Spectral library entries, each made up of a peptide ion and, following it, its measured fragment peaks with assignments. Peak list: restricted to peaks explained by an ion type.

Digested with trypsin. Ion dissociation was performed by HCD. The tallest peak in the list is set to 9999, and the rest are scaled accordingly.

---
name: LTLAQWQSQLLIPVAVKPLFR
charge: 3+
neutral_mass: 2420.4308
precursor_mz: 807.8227
mz_array: [101.071,159.092,185.129,187.144,197.129,200.103,215.139,216.098,268.166,286.176,310.212,313.187,315.145,329.182,367.234,399.260,415.766,442.266,513.826,527.317,532.325,570.371,660.419,759.488,830.525,929.593,1026.646,1038.533,1056.547,1139.730,1169.630,1252.814,1365.896,1580.993]
intensity_array: [583,414,254,634,976,294,924,460,623,306,1360,249,515,707,249,318,271,511,2084,314,1169,263,781,532,1321,538,9999,224,431,1481,417,877,504,381]
annotation: ["imm(Q)","imm(W)","LA internal","a2","b2-H2O","AQ internal","b2","QS internal","PVA internal","TLA internal","b3-H2O","LAQ internal","QW internal","SQL internal","PVAV internal","b4","y7^2","SQLL internal","y9^2","b5","y4","y10^2","y5","y6","y7","y8","y9","b9-H2O","b9","y10","b10","y11","y12","y14"]
ID confidence: very high, 99%

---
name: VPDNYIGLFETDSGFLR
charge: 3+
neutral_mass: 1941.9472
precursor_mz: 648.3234
mz_array: [102.055,120.081,136.076,175.119,213.087,249.124,277.119,288.203,327.130,435.271,490.195,492.293,561.266,561.314,579.325,589.261,603.277,660.301,694.352,702.346,742.339,759.367,795.400,844.458,855.427,872.451,906.432,924.443,1053.500,1071.512,1223.606]
intensity_array: [1815,9999,477,1412,591,712,1155,532,974,478,1390,1500,590,464,4047,828,778,637,2768,362,534,1505,3447,483,590,870,1461,1695,468,582,434]
annotation: ["imm(E)","imm(F)","imm(Y)","y1","PD internal","FE-CO internal","FE internal","y2","PDN internal","y3","PDNY internal","y4","a5","y5-H2O","y5","b5","PDNYI internal","PDNYIG internal","y6","b6","b7-NH3","b7","y7","a8","b8-NH3","b8","y8-H2O","y8","y9-H2O","y9","y11-H2O"]
ID confidence: very high, 99%

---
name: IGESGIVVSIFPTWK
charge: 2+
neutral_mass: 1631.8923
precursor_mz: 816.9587
mz_array: [102.055,120.081,129.102,143.118,147.113,159.092,171.113,187.072,201.124,258.145,274.104,300.155,331.125,333.193,416.214,426.198,434.239,444.209,513.283,531.293,678.361,791.447,878.477,977.546,1076.615,1189.705,1246.722,1333.752,1519.812]
intensity_array: [1533,2203,1115,1232,1515,962,3195,1138,954,2082,2032,2020,1023,2035,2497,1079,987,2301,1471,9999,4426,1289,5693,5732,6699,919,1227,1173,942]
annotation: ["imm(E)","imm(F)","y1-H2O","a2","y1","imm(W)","b2","GE internal","SI internal","SGI internal","GES internal","b3","GESG internal","y2","a5","b5-H2O","y3","b5","y4-H2O","y4","y5","y6","y7","y8","y9","y10","y11","y12","y14"]
ID confidence: very high, 99%